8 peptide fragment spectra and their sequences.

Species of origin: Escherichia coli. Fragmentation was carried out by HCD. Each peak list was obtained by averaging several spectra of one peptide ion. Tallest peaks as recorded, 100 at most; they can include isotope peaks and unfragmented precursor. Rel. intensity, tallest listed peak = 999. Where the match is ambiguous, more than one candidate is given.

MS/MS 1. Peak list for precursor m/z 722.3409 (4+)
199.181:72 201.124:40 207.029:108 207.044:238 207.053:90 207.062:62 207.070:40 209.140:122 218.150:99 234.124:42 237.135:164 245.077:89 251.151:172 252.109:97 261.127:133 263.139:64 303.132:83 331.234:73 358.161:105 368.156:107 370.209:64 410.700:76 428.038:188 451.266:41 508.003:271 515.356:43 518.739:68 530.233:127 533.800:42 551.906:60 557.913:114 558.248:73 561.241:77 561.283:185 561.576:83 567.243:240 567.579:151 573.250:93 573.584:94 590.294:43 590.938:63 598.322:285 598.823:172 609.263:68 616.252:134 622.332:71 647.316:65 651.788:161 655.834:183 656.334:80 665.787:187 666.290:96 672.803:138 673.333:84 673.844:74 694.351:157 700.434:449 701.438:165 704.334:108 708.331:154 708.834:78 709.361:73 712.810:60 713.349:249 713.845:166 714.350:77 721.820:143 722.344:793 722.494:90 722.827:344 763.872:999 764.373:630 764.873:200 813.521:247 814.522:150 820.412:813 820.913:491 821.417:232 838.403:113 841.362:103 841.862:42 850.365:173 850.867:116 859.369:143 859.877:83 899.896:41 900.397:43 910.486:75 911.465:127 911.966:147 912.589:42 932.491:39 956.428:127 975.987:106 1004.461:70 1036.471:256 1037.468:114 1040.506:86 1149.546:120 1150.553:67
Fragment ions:
| m/z | ion |
|---|---|
| 910.486 | y8 |
| 533.800 | y9(2+) +R |
| 598.322 | y10(2+) +E |
| 655.834 | y11(2+) +D |
| 713.349 | y12(2+) +D |
| 763.872 | y13(2+) +T |
| 820.412 | y14(2+) +I |
| 237.135 | b2 +HV |
| 451.266 | b4 +TL |
| 622.332 | b6 +NG |
| 709.361 | b7 +S |
| 838.403 | b8 +E |
| 647.316 | y11-NH3(2+) |
| 704.334 | y12-H2O(2+) |
| 911.465 | y16-H3PO4(2+) |
| 975.987 | y17-H3PO4(2+) |
| 1040.506 | y18-H3PO4(2+) |
| 410.700 | b8-H2O(2+) |
| 1036.471 | b10-H3PO4 |
| 518.739 | b10-H3PO4(2+) |
| 1149.546 | b11-H3PO4 |
| 209.140 | a2 |
| 722.344 | prec(4+) |
| 201.124 | VT internal |
| 245.077 | DE internal |
| 598.823 | y10(2+) M+1 |
| 656.334 | y11(2+) M+1 |
| 713.845 | y12(2+) M+1 |
| 714.350 | y12(2+) M+2 |
| 764.373 | y13(2+) M+1 |
| 764.873 | y13(2+) M+2 |
| 820.913 | y14(2+) M+1 |
| 821.417 | y14(2+) M+2 |
| 911.966 | y16-H3PO4(2+) M+1 |
| 1037.468 | b10-H3PO4 M+1 |
| 1150.553 | b11-H3PO4 M+1 |
Sequence: HVTLNGSEES[Phospho]IITDDERPFVAHRPS
Reliability: confident, 99%
Other candidates: none
Bonds covered: 12 of 24

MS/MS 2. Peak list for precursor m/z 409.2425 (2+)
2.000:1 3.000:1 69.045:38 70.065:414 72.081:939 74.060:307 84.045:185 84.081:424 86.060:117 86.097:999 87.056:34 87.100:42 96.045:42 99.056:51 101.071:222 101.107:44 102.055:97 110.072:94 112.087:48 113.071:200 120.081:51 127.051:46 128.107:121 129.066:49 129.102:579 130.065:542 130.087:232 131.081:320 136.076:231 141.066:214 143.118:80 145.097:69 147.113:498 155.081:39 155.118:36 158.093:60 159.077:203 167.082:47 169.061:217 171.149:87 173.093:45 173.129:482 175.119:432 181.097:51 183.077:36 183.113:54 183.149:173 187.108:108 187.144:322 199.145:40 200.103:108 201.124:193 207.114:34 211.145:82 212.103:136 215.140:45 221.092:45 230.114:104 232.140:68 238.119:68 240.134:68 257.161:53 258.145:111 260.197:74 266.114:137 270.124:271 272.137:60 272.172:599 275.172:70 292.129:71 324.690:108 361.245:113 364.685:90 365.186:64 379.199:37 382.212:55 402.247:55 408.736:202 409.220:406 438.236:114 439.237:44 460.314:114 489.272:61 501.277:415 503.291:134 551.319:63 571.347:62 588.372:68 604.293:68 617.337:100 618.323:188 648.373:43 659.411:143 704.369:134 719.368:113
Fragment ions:
| m/z | ion |
|---|---|
| 147.113 | y1 +K |
| 260.197 | y2 +I |
| 361.245 | y3 +T |
| 460.314 | y4 +V |
| 588.372 | y5 +Q |
| 659.411 | y6 +A |
| 159.077 | b2 +GT |
| 230.114 | b3 +A |
| 129.102 | y1-H2O |
| 130.087 | y1-NH3 |
| 571.347 | y5-NH3 |
| 141.066 | b2-H2O |
| 212.103 | b3-H2O |
| 131.081 | a2 |
| 72.081 | immonium V |
| 74.060 | immonium T |
| 84.045 | immonium Q-NH3 |
| 84.081 | immonium K-NH3 |
| 86.097 | immonium L/I |
| 101.071 | immonium Q |
| 101.107 | immonium K |
| 87.100 | immonium L/I M+1 |
Sequence: GTAQVTIK
Reliability: confident, 99%
Other candidates: none
Bonds covered: 6 of 7; Species: Escherichia coli

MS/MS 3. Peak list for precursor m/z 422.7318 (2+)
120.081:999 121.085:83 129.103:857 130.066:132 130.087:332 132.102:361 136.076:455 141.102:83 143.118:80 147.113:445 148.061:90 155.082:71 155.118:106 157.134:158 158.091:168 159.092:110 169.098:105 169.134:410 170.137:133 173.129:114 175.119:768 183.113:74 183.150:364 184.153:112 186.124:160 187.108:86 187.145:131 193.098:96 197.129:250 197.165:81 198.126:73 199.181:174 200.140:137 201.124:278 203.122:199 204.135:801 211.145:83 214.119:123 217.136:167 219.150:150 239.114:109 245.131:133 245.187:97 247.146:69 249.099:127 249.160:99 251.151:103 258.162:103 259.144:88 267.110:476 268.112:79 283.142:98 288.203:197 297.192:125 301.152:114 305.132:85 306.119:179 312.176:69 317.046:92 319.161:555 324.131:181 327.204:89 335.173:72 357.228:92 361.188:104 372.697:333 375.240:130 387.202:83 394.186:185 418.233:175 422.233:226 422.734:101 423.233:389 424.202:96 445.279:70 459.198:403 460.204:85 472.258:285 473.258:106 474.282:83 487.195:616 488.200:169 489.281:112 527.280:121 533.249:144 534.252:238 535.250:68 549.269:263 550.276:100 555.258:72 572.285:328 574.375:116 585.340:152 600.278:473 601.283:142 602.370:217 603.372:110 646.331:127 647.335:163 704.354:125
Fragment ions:
| m/z | ion |
|---|---|
| 132.102 | y1 +L |
| 245.187 | y2 +L |
| 267.110 | b2 +HE |
| 324.131 | b3 +G |
| 487.195 | b4 +Y |
| 600.278 | b5 +L |
| 249.099 | b2-H2O |
| 306.119 | b3-H2O |
| 239.114 | a2 |
| 459.198 | a4 |
| 572.285 | a5 |
| 422.734 | prec(2+) |
| 136.076 | immonium Y |
| 268.112 | b2 M+1 |
| 460.204 | a4 M+1 |
| 488.200 | b4 M+1 |
| 601.283 | b5 M+1 |
Sequence: HEGYLLL
Reliability: confident, 98%
Other candidates: none
Bonds covered: 5 of 6; Species: Escherichia coli

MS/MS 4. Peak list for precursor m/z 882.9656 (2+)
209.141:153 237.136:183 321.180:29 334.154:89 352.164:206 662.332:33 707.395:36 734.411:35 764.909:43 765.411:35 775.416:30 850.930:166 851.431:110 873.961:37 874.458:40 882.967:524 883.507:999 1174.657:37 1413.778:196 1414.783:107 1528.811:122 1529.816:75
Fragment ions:
| m/z | ion |
|---|---|
| 321.180 | y3 +SSK |
| 734.411 | y7 |
| 1174.657 | y11 |
| 1413.778 | y14 +PAA |
| 707.395 | y14(2+) |
| 1528.811 | y15 +D |
| 764.909 | y15(2+) |
| 237.136 | b2 +HV |
| 352.164 | b3 +D |
| 662.332 | b7 |
| 775.416 | b8 +I |
| 334.154 | b3-H2O |
| 209.141 | a2 |
| 873.961 | prec-H2O(2+) |
| 882.967 | prec(2+) |
| 765.411 | y15(2+) M+1 |
| 874.458 | prec-H2O(2+) M+1 |
| 1414.783 | y14 M+1 |
| 1529.816 | y15 M+1 |
Sequence: HVDPAAAIQQGKVESSK
Reliability: fairly confident, 90%
Other candidates: none
Bonds covered: 7 of 16; Species: Escherichia coli

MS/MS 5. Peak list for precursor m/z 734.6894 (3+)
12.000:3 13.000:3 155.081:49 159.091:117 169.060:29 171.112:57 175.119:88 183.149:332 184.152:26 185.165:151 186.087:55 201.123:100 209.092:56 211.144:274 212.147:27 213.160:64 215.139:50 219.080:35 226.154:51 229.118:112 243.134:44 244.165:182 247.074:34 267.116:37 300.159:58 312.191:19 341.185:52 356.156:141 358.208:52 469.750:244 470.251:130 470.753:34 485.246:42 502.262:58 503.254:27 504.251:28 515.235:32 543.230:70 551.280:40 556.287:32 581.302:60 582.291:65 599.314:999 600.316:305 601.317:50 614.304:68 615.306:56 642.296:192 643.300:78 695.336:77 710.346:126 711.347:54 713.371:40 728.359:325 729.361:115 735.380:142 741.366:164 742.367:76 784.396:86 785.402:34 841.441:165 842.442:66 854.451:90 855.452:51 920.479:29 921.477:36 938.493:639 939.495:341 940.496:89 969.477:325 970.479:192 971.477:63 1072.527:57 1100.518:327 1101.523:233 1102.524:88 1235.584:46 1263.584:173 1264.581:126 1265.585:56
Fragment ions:
| m/z | ion |
|---|---|
| 244.165 | y2 +PK |
| 186.087 | b2 +GQ |
| 543.230 | b5 +YGH |
| 642.296 | b6 +V |
| 741.366 | b7 +V |
| 854.451 | b8 +I |
| 969.477 | b9 +D |
| 485.246 | b9(2+) |
| 1100.518 | b10 +M |
| 1263.584 | b11 +Y |
| 226.154 | y2-H2O |
| 341.185 | y3-H2O |
| 582.291 | y6-H2O |
| 169.060 | b2-NH3 |
| 728.359 | b13-H2O(2+) |
| 515.235 | a5 |
| 614.304 | a6 |
| 713.371 | a7 |
| 1072.527 | a10 |
| 1235.584 | a11 |
| 1101.523 | prec(2+) |
| 503.254 | YPLE internal |
| 615.306 | a6 M+1 |
| 643.300 | b6 M+1 |
| 742.367 | b7 M+1 |
| 855.452 | b8 M+1 |
| 970.479 | b9 M+1 |
| 971.477 | b9 M+2 |
| 1264.581 | b11 M+1 |
| 1265.585 | b11 M+2 |
Sequence: GQYGHVVIDMYPLEPGSN[Deamidated]PK
Reliability: fairly confident, 90%
Other candidates: GQ[Deamidated]YGHVVIDMYPLEPGSNPK, doubtful, 10%
Same sequence; the site is what is uncertain.
Bonds covered: 9 of 19; Species: Escherichia coli

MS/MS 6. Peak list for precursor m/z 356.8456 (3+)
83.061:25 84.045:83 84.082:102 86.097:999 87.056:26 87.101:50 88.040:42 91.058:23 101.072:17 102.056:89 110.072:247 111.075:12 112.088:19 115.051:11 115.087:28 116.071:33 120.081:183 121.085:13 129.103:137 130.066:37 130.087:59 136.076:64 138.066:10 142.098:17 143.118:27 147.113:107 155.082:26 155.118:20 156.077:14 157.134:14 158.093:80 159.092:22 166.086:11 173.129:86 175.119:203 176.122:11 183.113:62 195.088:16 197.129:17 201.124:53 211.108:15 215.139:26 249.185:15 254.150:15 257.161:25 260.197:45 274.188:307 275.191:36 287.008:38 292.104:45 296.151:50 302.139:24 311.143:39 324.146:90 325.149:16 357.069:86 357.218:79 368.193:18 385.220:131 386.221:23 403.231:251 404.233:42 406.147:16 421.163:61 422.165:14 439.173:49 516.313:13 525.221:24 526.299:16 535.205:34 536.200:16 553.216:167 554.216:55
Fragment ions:
| m/z | ion |
|---|---|
| 175.119 | y1 +R |
| 274.188 | y2 +V |
| 403.231 | y3 +E |
| 516.313 | y4 +I |
| 324.146 | b2 +HW |
| 439.173 | b3 +D |
| 553.216 | b4 +N |
| 158.093 | y1-NH3 |
| 257.161 | y2-NH3 |
| 385.220 | y3-H2O |
| 421.163 | b3-H2O |
| 535.205 | b4-H2O |
| 296.151 | a2 |
| 525.221 | a4 |
| 84.045 | immonium E-H2O |
| 86.097 | immonium L/I |
| 87.056 | immonium N |
| 88.040 | immonium D |
| 102.056 | immonium E |
| 110.072 | immonium H |
| 112.088 | immonium R-NH3 |
| 159.092 | immonium W |
| 87.101 | immonium L/I M+1 |
| 111.075 | immonium H M+1 |
| 176.122 | y1 M+1 |
| 275.191 | y2 M+1 |
| 325.149 | b2 M+1 |
| 386.221 | y3-H2O M+1 |
| 404.233 | y3 M+1 |
| 422.165 | b3-H2O M+1 |
| 536.200 | b4-H2O M+1 |
| 554.216 | b4 M+1 |
Sequence: HWDNIEVR
Reliability: confident, 99%
Other candidates: none
Bonds covered: 6 of 7; Species: Escherichia coli

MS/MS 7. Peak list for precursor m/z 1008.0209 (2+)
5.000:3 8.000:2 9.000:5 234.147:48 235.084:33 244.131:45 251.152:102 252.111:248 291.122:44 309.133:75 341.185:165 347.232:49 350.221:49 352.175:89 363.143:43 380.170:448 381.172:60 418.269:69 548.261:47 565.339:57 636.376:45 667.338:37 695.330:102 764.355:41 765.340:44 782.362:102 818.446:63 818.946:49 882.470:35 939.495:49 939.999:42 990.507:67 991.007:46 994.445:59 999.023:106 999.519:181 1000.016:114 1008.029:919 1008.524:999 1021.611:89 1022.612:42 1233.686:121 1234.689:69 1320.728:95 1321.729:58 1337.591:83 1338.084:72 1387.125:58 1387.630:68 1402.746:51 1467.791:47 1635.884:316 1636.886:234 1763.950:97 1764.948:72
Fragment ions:
| m/z | ion |
|---|---|
| 234.147 | y2 +SK |
| 347.232 | y3 +L |
| 418.269 | y4 +A |
| 565.339 | y5 +F |
| 636.376 | y6 +A |
| 1021.611 | y10 |
| 1233.686 | y12 +PD |
| 1320.728 | y13 +S |
| 1467.791 | y14 +F |
| 1635.884 | y16 +PA |
| 818.446 | y16(2+) |
| 1763.950 | y18 +GA |
| 882.470 | y18(2+) |
| 939.495 | y19(2+) +N |
| 252.111 | b2 +HN |
| 309.133 | b3 +G |
| 380.170 | b4 +A |
| 548.261 | b6 +PA |
| 695.330 | b7 +F |
| 782.362 | b8 +S |
| 994.445 | b10 +PD |
| 235.084 | b2-NH3 |
| 291.122 | b3-H2O |
| 363.143 | b4-NH3 |
| 764.355 | b8-H2O |
| 765.340 | b8-NH3 |
| 352.175 | a4 |
| 667.338 | a7 |
| 999.023 | prec-H2O(2+) |
| 999.519 | prec-NH3(2+) |
| 1008.029 | prec(2+) |
| 381.172 | b4 M+1 |
| 818.946 | y16(2+) M+1 |
| 939.999 | y19(2+) M+1 |
| 1000.016 | prec-NH3(2+) M+1 |
| 1008.524 | prec(2+) M+1 |
| 1022.612 | y10 M+1 |
| 1234.689 | y12 M+1 |
| 1321.729 | y13 M+1 |
| 1636.886 | y16 M+1 |
| 1764.948 | y18 M+1 |
Sequence: HNGAPAFSPDGSKLAFALSK
Reliability: confident, 99%
Other candidates: none
Bonds covered: 13 of 19; Species: Escherichia coli

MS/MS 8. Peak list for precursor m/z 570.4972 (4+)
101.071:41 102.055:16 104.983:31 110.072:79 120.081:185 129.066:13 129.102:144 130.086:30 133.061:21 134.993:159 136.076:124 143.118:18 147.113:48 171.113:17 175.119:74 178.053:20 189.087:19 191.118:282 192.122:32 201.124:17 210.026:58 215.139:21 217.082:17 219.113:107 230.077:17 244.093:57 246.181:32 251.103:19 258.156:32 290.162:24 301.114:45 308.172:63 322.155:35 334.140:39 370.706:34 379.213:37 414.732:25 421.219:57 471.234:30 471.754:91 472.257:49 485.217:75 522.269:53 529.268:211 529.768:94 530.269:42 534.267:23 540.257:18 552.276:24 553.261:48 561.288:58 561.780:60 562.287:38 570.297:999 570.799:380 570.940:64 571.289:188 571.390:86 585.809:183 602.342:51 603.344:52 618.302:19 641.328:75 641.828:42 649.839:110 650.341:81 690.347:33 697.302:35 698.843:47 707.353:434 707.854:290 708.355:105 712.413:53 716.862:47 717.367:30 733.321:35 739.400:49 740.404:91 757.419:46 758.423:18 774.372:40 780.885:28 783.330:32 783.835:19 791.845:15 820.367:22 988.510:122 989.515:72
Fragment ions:
| m/z | ion |
|---|---|
| 175.119 | y1 +R |
| 322.155 | y2 +M[Oxidation] |
| 485.217 | y3 +Y |
| 171.113 | b2 +GL |
| 308.172 | b3 +H |
| 471.234 | b4 +Y |
| 618.302 | b5 +F |
| 820.367 | b7 +SD |
| 697.302 | b12(2+) |
| 783.330 | b14(2+) +GD |
| 258.156 | y2-CH4SO |
| 421.219 | y3-CH4SO |
| 522.269 | y4-CH4SO |
| 290.162 | b3-H2O |
| 143.118 | a2 |
| 101.071 | immonium Q |
| 102.055 | immonium E |
| 110.072 | immonium H |
| 120.081 | immonium F |
| 136.076 | immonium Y |
| 783.835 | b14(2+) M+1 |
Sequence: GLHYFSDNKSEDGDQTYM[Oxidation]R
Reliability: confident, 99%
Other candidates: none
Bonds covered: 10 of 18